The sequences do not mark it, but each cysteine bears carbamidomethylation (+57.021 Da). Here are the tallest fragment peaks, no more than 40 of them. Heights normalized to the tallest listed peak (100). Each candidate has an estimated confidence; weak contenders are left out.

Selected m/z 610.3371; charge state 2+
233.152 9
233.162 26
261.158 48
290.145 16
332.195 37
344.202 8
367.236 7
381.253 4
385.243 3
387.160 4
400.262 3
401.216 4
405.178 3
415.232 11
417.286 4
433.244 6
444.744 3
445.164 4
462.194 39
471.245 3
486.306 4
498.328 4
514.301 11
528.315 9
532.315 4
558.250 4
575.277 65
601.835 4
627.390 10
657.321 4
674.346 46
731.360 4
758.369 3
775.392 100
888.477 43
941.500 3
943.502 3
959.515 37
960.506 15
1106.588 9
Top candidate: LFALTVLGDDR
P(correct): 99%
Alternative assignments: nothing close
PTMs: none
Theoretical neutral mass: 1218.6608 Da
Precursor mass error: -1.0 ppm
Explained intensity: 84%
Backbone bonds with an ion: 9 of 10
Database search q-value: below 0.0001
Species: Caulobacter vibrioides
Precursor neutral mass: 1218.660 Da
Fragment ions:
290.145  y2
405.178  y3
462.194  y4
575.277  y5
674.346  y6
775.392  y7
888.477  y8
444.744  y8^2+
959.515  y9
1106.588  y10
261.158  b2
332.195  b3
387.160  y3-H2O
445.164  y4-NH3
558.250  y5-NH3
657.321  y6-NH3
758.369  y7-NH3
941.500  y9-H2O
528.315  b5-H2O
627.390  b6-H2O
233.162  a2
385.243  internal-ALTV
433.244  internal-FALT

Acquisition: Sampled organism(s): Caulobacter vibrioides NA1000. The sample: strain: NA1000; material: whole cells. The proteins had been digested by trypsin. The measurements were made on timsTOF Pro.